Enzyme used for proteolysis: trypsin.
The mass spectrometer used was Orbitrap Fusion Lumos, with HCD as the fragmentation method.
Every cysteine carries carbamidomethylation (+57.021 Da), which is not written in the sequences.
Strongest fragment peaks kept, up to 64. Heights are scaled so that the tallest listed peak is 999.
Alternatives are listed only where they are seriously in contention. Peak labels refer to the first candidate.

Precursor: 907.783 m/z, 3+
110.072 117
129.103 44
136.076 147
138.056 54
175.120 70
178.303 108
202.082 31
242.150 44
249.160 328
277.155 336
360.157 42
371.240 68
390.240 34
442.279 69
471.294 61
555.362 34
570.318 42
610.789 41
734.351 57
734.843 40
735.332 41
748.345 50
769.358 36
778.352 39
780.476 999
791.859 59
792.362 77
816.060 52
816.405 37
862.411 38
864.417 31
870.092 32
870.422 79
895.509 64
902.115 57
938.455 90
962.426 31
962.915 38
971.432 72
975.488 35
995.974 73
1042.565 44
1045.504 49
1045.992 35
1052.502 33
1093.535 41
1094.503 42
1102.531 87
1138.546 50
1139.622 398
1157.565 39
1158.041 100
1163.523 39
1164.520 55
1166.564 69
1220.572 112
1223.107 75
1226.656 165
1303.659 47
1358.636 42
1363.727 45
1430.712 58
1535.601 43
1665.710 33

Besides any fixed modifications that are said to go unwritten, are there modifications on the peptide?
None to report.

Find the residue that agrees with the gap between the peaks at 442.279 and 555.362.
A gap of 113.083 fits leucine or isoleucine (L/I), residue mass 113.084.

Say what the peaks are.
{"175.120": "y1 +R", "371.240": "y3 +PV", "442.279": "y4 +A", "555.362": "y5 +I", "780.476": "y7 +PQ", "895.509": "y8 +D", "1042.565": "y9 +F", "1139.622": "y10 +P", "570.318": "y10++", "1226.656": "y11 +S", "1363.727": "y12 +H", "938.455": "y16++", "995.974": "y17++ +D", "1045.504": "y18++ +V", "1102.531": "y19++ +N", "1166.564": "y20++ +Q", "1223.107": "y21++ +I", "870.092": "y22+++ +Y", "277.155": "b2 +IY", "390.240": "b3 +I", "1358.636": "b11", "748.345": "b12++ +H", "791.859": "b13++ +S", "971.432": "b16++ +PFD", "1093.535": "y19-H2O++", "1157.565": "y20-H2O++", "1158.041": "y20-NH3++", "962.426": "b16-H2O++", "962.915": "b16-NH3++", "249.160": "a2", "902.115": "prec-NH3+++", "242.150": "internal-IQ", "360.157": "internal-PFD", "110.072": "immonium H", "136.076": "immonium Y", "792.362": "b13++ iso1", "870.422": "y22+++ iso1"}

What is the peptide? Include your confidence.
IYIQNVDHCNTHSPFDPQIAPVR
ID confidence: 0.99